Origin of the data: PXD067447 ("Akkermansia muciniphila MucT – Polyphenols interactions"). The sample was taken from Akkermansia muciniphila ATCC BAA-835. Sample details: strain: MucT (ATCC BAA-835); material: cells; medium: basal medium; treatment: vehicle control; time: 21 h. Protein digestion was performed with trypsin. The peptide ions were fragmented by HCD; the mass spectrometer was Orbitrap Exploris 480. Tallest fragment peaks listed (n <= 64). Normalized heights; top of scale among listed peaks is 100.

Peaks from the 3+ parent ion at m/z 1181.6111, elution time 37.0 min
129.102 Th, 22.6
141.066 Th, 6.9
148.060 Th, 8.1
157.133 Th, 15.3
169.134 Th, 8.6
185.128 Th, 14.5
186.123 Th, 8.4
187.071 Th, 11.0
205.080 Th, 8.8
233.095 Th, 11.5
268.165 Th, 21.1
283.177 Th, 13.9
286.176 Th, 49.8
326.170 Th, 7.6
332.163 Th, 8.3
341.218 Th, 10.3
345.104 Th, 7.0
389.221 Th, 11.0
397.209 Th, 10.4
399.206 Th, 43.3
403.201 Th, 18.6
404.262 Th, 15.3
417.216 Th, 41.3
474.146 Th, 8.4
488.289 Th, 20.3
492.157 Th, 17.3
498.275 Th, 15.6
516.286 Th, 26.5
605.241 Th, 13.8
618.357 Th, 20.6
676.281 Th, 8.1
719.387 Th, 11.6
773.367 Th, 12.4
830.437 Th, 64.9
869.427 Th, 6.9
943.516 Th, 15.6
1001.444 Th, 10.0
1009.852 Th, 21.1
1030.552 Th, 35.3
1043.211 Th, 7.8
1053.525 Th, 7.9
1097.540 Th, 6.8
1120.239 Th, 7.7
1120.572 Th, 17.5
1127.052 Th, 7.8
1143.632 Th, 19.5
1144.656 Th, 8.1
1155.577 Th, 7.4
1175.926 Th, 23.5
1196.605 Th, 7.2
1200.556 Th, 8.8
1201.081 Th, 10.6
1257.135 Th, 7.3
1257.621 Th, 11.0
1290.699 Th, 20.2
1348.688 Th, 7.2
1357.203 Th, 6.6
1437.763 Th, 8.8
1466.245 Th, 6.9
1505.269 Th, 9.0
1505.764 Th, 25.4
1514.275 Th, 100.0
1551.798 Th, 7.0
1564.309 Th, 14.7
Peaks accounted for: y26++ = 1514.275, y7+ = 830.437, b3+ = 286.176, b4-H2O+ = 399.206, b4+ = 417.216, y9+ = 1030.552, b5+ = 516.286, y26-NH3++ = 1505.764, parent-NH3+++ = 1175.926, y1-H2O+ = 129.102, b3-H2O+ = 268.165, y5+ = 618.357, a5+ = 488.289, y11+ = 1290.699, y10+ = 1143.632, y29+++ M+1 = 1120.572, y8+ = 943.516, b5-H2O+ = 498.275, a2+ = 157.133, y3+ = 404.262, b2+ = 185.128, y12++ = 719.387, int TM = 233.095, a4+ = 389.221, y26-H2O++ = 1505.269, y12+ = 1437.763, int GK = 186.123, int TMV = 332.163, b19++ = 1053.525, b20++ = 1127.052, y29+++ = 1120.239, int LPD = 326.170, b22++ = 1257.135, b24-NH3++ = 1348.688, y13+ = 1551.798, b24++ = 1357.203
First choice: ALTMVPAGKIHDKEEANWNFFLSLPDVDRTK
P(correct): 0.90
Modifications: none
Molecular formula: C160H248N42O47S
Monoisotopic mass: 3541.8028 Da
Intensity explained: 72%
Species: Akkermansia muciniphila
Stretches of unproven order: A1-L2, P6-W18, P25-D26, V27-D28, R29-K31